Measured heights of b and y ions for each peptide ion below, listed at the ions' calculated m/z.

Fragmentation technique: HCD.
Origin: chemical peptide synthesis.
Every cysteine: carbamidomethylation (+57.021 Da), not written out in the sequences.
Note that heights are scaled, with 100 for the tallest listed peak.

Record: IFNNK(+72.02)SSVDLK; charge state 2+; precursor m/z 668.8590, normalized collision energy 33
147.113; 32 y1,
260.197; 53 y2,
261.160; 37 b2,
375.203; 5 b3,
375.224; 33 y3,
474.292; 12 y4,
481.761; 4 y8^2,
489.246; 7 b4,
561.324; 28 y5,
612.317; 10 y10^2,
648.356; 82 y6,
689.362; 7 b5,
848.472; 39 y7,
962.515; 48 y8,
1076.558; 100 y9,
1223.627; 31 y10

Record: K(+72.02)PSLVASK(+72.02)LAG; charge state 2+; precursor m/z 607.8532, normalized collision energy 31
147.076; 100 y2,
260.160; 26 y3,
298.176; 8 b2,
299.184; 1 b5^2,
378.219; 15 b7^2,
459.269; 10 y9^2,
460.277; 21 y4,
478.277; 31 b8^2,
498.292; 23 b4,
570.337; 18 b10^2,
597.361; 25 b5,
618.346; 17 y6,
668.398; 90 b6,
755.430; 65 b7,
955.546; 57 b8,
1068.630; 16 b9

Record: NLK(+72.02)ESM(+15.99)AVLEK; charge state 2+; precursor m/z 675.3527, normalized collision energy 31
147.113; 100 y1,
228.134; 37 b2,
276.155; 16 y2,
389.239; 27 y3,
396.184; 2 b6^2,
428.250; 28 b3,
461.731; 1 y8^2,
481.237; 6 b8^2,
488.308; 7 y4,
559.345; 6 y5,
561.789; 5 y9^2,
618.331; 22 y10^2,
706.380; 9 y6,
791.360; 2 b6,
793.412; 7 y7,
922.455; 19 y8,
1122.571; 15 y9

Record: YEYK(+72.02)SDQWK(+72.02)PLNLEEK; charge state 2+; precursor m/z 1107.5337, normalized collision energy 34
147.113; 8 y1,
276.155; 9 y2,
293.113; 28 b2,
405.198; 3 y3,
456.177; 6 b3,
518.282; 9 y4,
632.325; 16 y5,
656.293; 5 b4,
743.325; 3 b5,
745.409; 5 y6,
842.462; 100 y7,
858.352; 4 b6,
1042.578; 22 y8,
1172.490; 3 b8,
1228.657; 7 y9,
1372.606; 4 b9,
1471.743; 5 y11,
1558.775; 10 y12

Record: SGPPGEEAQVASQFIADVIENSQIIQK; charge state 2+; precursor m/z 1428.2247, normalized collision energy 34
242.114; 43 b3,
275.171; 59 y2,
388.255; 100 y3,
716.430; 77 y6,
725.310; 71 b8,
952.437; 75 b10,
1072.600; 94 y9,
1171.668; 62 y10,
1286.695; 65 y11,
1356.198; 46 y25^2,
1357.732; 94 y12,
1470.816; 38 y13,
1617.885; 52 y14

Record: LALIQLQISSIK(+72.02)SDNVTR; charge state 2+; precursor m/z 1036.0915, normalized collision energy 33
175.119; 35 y1,
185.128; 62 b2,
276.167; 11 y2,
298.213; 72 b3,
411.297; 16 b4,
489.278; 50 y4,
539.355; 20 b5,
604.305; 16 y5,
652.439; 7 b6,
691.337; 25 y6,
780.498; 7 b7,
891.453; 38 y7,
1004.537; 13 y8,
1091.569; 22 y9,
1178.601; 100 y10,
1291.685; 60 y11,
1419.744; 53 y12,
1532.828; 44 y13,
1660.886; 31 y14

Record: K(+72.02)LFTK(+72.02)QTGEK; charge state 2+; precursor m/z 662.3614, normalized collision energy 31
147.113; 18 y1,
314.207; 35 b2,
333.177; 14 y3,
381.703; 1 y6^2,
434.225; 31 y4,
461.276; 18 b3,
505.761; 3 y8^2,
562.283; 9 y5,
562.324; 1 b4,
589.309; 1 b9^2,
762.399; 28 y6,
863.447; 37 y7,
890.498; 1 b6,
1010.515; 100 y8,
1123.599; 23 y9

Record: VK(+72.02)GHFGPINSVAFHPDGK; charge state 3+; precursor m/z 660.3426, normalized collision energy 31
147.113; 14 y1,
204.134; 58 y2,
247.640; 1 b4^2,
300.192; 34 b2,
319.161; 5 y3,
321.174; 4 b5^2,
349.685; 32 b6^2,
357.213; 9 b3,
386.193; 14 y7^2,
398.211; 24 b7^2,
416.214; 100 y4,
435.727; 2 y8^2,
454.753; 26 b8^2,
479.243; 9 y9^2,
494.272; 25 b4,
511.775; 24 b9^2,
536.265; 9 y10^2,
553.273; 29 y5,
555.291; 20 b10^2,
640.343; 2 b12^2,
641.333; 17 y12^2,
641.341; 17 b5,
698.362; 53 b6,
700.341; 32 y6,
771.378; 80 y7,
795.415; 5 b7,
811.907; 4 y15^2,
840.418; 5 y16^2,
870.447; 27 y8,
888.447; 9 b16^2,
908.499; 25 b8,
916.958; 1 b17^2,
940.476; 6 y17^2,
957.479; 17 y9,
1022.542; 8 b9,
1071.522; 25 y10,
1109.574; 13 b10,
1184.606; 2 y11,
1208.642; 5 b11,
1279.679; 2 b12,
1281.659; 3 y12,
1338.680; 1 y13,
1426.748; 1 b13

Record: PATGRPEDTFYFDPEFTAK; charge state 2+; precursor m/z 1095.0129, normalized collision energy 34
147.113; 35 y1,
218.150; 26 y2,
319.198; 41 y3,
466.266; 27 y4,
692.361; 83 y6,
824.390; 35 b8,
1072.506; 24 b10,
1382.638; 30 b12,
1497.664; 100 b13

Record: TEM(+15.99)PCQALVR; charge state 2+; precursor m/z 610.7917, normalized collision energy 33
175.119; 100 y1,
231.098; 88 b2,
274.187; 19 y2,
378.133; 26 b3,
387.271; 24 y3,
458.309; 26 y4,
586.367; 38 y5

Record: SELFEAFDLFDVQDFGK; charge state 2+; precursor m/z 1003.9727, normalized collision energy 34
147.113; 7 y1,
204.134; 18 y2,
217.082; 100 b2,
330.166; 58 b3,
351.203; 37 y3,
466.230; 22 y4,
594.288; 28 y5,
606.277; 10 b5,
693.357; 35 y6,
808.384; 32 y7,
955.452; 30 y8,
1068.536; 19 y9,
1183.563; 31 y10,
1330.631; 19 y11,
1401.668; 17 y12

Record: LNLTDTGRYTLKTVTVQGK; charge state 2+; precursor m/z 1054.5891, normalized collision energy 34
147.113; 16 y1,
204.134; 65 y2,
228.134; 15 b2,
332.193; 100 y3,
341.218; 7 b3,
442.266; 5 b4,
557.293; 3 b5,
658.341; 9 b6,
715.362; 8 b7,
739.404; 5 b13^2